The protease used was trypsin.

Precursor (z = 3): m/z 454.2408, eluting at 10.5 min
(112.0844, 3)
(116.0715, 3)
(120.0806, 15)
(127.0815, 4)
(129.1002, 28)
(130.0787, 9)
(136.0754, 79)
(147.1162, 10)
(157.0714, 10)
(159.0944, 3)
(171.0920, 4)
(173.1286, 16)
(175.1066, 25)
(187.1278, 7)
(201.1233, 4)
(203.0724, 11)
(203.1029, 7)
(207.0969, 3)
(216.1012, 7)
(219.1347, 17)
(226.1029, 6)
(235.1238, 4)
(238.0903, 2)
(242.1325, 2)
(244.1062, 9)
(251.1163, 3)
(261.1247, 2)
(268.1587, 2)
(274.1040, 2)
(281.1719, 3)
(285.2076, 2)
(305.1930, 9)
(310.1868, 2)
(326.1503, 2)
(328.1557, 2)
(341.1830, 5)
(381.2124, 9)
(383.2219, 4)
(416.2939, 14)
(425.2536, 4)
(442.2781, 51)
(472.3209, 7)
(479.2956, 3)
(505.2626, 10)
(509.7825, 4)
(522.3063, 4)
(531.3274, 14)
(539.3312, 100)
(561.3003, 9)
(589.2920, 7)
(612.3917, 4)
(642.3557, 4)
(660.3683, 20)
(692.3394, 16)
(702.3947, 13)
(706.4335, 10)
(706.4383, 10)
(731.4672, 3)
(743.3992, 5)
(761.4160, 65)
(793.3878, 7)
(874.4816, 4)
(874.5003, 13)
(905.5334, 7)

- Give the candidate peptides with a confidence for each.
  * VNEGSITEDLKR	0.99

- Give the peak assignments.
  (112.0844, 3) ?
(116.0715, 3) ?
(120.0806, 15) ?
(127.0815, 4) ?
(129.1002, 28) ?
(130.0787, 9) ?
(136.0754, 79) ?
(147.1162, 10) ?
(157.0714, 10) ?
(159.0944, 3) ?
(171.0920, 4) ?
(173.1286, 16) ?
(175.1066, 25) ?
(187.1278, 7) ?
(201.1233, 4) ?
(203.0724, 11) ?
(203.1029, 7) ?
(207.0969, 3) ?
(216.1012, 7) ?
(219.1347, 17) ?
(226.1029, 6) ?
(235.1238, 4) ?
(238.0903, 2) ?
(242.1325, 2) ?
(244.1062, 9) ?
(251.1163, 3) ?
(261.1247, 2) ?
(268.1587, 2) ?
(274.1040, 2) ?
(281.1719, 3) ?
(285.2076, 2) ?
(305.1930, 9) ?
(310.1868, 2) ?
(326.1503, 2) ?
(328.1557, 2) ?
(341.1830, 5) ?
(381.2124, 9) y(6)^2
(383.2219, 4) ?
(416.2939, 14) y(3)
(425.2536, 4) ?
(442.2781, 51) ?
(472.3209, 7) ?
(479.2956, 3) ?
(505.2626, 10) ?
(509.7825, 4) y(9)^2
(522.3063, 4) ?
(531.3274, 14) y(4)
(539.3312, 100) ?
(561.3003, 9) ?
(589.2920, 7) ?
(612.3917, 4) ?
(642.3557, 4) y(5)-H2O
(660.3683, 20) y(5)
(692.3394, 16) ?
(702.3947, 13) ?
(706.4335, 10) ?
(706.4383, 10) ?
(731.4672, 3) ?
(743.3992, 5) y(6)-H2O
(761.4160, 65) y(6)
(793.3878, 7) ?
(874.4816, 4) ?
(874.5003, 13) y(7)
(905.5334, 7) ?

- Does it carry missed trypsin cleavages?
  1 left uncut: after K11.

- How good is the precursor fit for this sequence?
  Since the calculated m/z is 454.2404, the error works out to +0.9 ppm.

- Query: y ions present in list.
  y3, y4, y5, y6, y7 and y9.

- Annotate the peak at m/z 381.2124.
  The m/z 381.2124 peak is y(6)^2, meaning the last 6 residues (TEDLKR), charge 2+.